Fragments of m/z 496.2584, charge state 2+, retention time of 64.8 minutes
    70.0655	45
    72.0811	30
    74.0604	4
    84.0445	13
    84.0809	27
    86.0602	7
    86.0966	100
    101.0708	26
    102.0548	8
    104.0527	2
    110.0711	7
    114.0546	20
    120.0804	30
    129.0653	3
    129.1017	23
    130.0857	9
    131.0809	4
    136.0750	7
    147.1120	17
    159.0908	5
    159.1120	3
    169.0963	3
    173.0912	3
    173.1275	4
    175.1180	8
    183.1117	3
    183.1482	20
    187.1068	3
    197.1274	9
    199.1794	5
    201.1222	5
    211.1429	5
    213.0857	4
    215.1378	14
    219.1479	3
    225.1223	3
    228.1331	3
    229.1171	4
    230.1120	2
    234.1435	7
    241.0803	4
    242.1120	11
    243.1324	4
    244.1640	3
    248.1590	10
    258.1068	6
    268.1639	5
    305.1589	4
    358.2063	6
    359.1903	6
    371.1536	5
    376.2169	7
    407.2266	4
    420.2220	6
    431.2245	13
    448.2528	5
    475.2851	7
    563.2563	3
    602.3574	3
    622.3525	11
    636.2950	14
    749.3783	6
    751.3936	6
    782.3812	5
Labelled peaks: 147.1120 (y(1) +K); 234.1435 (y(2) +S); 420.2220 (y(3) +W); 636.2950 (y(5) +SE); 749.3783 (y(6) +I); 243.1324 (b(2) +EL); 129.1017 (y(1)-18); 130.0857 (y(1)-17); 225.1223 (b(2)-18); 102.0548 (a(1)); 215.1378 (a(2)); 84.0445 (imm. E-18); 84.0809 (imm. K-17); 86.0966 (imm. L/I); 159.0908 (imm. W)
Matches:
  ELISEWSK, very high, 99%
Modified residues: none
Chemical formula: C45H70N10O15
Monoisotopic mass: 990.5022 Da
Intensity explained: 39%
Backbone bonds with an ion: 5 of 7
From protein: Charged multivesicular body protein 3 (CHMP3, A0A671WB25)
Residues whose order the peaks leave open: E1-L2, S4-E5

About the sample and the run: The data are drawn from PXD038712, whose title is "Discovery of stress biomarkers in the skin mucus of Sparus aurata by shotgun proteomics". Species: Sparus aurata. Sample conditions: material: skin mucus; treatment: hypoxia. The digestion used trypsin. Instrument | Q Exactive.